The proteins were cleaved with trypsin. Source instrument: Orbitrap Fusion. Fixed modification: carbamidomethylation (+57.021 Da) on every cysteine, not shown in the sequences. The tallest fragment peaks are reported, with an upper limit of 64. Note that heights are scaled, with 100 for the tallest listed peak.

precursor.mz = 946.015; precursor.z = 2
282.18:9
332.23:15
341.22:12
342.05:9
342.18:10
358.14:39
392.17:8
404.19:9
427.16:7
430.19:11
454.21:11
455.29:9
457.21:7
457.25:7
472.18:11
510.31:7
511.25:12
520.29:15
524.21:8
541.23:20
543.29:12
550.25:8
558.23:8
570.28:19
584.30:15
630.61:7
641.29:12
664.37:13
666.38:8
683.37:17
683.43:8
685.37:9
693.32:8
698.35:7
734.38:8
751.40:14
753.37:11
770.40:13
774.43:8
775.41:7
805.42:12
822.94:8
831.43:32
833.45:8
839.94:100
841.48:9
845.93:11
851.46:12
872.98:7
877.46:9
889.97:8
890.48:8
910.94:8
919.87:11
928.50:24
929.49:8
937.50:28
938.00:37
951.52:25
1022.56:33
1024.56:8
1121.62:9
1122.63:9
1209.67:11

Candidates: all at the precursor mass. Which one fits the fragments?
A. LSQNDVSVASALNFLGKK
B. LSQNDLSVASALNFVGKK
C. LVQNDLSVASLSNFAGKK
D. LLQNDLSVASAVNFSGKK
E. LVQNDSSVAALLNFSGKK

The peptide is LVQNDLSVASLSNFAGKK (C).

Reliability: 99%
Matched peaks:
y3	332.23
b3	341.22
int(QND)	358.14
int(NDLS)	430.19
b5	570.28
y6	664.37
b6	683.37
y7-NH3	734.38
y7	751.40
b7-NH3	753.37
b7	770.40
y16-NH3²⁺	831.43
y16²⁺	839.94
b8-H2O	851.46
p-NH3²⁺	937.50
p-NH3²⁺ iso1	938.00
y9	951.52
y10	1022.56
y11	1121.62
b11-H2O	1122.63
b12-H2O	1209.67